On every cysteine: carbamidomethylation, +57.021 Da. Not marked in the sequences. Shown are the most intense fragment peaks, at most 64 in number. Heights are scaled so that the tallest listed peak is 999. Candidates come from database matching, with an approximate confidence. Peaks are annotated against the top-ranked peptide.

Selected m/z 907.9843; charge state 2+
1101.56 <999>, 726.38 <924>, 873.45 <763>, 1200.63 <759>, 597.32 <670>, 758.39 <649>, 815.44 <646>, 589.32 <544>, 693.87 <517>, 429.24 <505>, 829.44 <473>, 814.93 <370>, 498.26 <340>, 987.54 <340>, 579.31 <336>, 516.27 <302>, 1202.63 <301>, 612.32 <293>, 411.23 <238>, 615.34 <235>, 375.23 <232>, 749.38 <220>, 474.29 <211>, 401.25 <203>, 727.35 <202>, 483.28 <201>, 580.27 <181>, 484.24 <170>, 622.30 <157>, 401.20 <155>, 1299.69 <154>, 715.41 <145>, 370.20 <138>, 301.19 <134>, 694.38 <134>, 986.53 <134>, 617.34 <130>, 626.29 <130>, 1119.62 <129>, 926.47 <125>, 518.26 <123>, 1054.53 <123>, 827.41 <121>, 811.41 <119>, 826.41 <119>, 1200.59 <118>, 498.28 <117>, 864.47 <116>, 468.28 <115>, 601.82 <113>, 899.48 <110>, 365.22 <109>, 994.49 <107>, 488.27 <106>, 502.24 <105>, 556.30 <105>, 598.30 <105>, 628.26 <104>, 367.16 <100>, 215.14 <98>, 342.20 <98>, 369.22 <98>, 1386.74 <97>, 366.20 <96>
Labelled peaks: 375.23 [y_3]; 474.29 [y_4]; 589.32 [y_5]; 726.38 [y_6]; 873.45 [y_7]; 986.53 [y_8]; 1101.56 [y_9]; 1200.63 [y_10]; 1299.69 [y_11]; 1386.74 [y_12]; 693.87 [y_12²⁺]; 758.39 [y_13²⁺]; 814.93 [y_14²⁺]; 864.47 [y_15²⁺]; 429.24 [b_4]; 516.27 [b_5]; 615.34 [b_6]; 829.44 [b_8]; 749.38 [y_13-H2O²⁺]; 411.23 [b_4-H2O]; 498.26 [b_5-H2O]; 597.32 [b_6-H2O]; 811.41 [b_8-H2O]; 488.27 [a_5]; 899.48 [parent-NH3²⁺]; 342.20 [int. VLE]; 401.20 [int. SVVD]; 815.44 [y_14²⁺ 13C]
Suggested sequence: SVLESVVDLFHDVVEK
ID confidence: tentative
Alternatives: SVIESVVDLFHDVVEK (tentative)
The I/L forms fit the peaks equally well.
Neutral mass: 1813.954 Da

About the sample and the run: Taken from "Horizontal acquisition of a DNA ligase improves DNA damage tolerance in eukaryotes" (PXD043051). The sample derives from Adineta vaga. The sample: material: whole animal soluble protein extract. Peptides were generated by digestion with trypsin. Spectrometer: timsTOF Pro.